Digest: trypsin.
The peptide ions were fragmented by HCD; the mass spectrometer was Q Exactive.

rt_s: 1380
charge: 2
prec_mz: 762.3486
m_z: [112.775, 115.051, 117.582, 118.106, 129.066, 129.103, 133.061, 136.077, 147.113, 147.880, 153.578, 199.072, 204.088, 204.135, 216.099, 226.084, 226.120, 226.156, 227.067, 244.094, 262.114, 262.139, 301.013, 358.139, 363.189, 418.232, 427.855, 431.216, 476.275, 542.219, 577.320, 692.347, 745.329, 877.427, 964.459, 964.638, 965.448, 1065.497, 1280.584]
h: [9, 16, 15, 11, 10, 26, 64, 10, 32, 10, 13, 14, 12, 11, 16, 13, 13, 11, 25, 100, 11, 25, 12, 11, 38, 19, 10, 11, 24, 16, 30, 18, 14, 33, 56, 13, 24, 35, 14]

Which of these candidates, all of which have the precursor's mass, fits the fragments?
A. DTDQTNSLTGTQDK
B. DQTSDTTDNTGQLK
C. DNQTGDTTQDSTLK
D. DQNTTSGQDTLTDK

D
Matched b and y ions: 2 for A, 3 for B, 3 for C and 12 for D.

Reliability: confident
Peak labels: 129.103 = y1-H2O, 147.113 = y1, 216.099 = a2, 226.084 = b2-H2O, 227.067 = b2-NH3, 244.094 = b2, 262.139 = y2, 358.139 = b3, 363.189 = y3, 431.216 = internal-DTLT, 476.275 = y4, 542.219 = b5-H2O, 577.320 = y5, 692.347 = y6, 877.427 = y8, 964.459 = y9, 1065.497 = y10, 1280.584 = y12